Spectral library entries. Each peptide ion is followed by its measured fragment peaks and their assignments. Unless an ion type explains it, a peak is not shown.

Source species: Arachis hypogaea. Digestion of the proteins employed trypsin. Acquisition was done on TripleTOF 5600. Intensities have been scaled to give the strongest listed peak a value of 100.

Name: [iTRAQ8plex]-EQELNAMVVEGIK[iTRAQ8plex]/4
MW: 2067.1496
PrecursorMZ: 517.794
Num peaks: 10
434.253 39 b1
451.320 100 y1
562.306 25 b2
621.419 32 y3
689.410 58 y10 2+
691.363 35 b3
918.493 26 b5
971.501 10 b6-H2O
989.530 35 b6
1120.560 23 b7
Reliability: 0.99

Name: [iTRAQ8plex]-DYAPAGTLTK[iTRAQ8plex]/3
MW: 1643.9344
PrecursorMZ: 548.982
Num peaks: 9
136.074 32 imm Y
420.236 79 b1
451.325 92 y1
552.367 100 y2
555.302 42 a2
583.294 64 b2
626.343 21 a3
654.347 94 b3
879.441 24 b6
Reliability: 0.99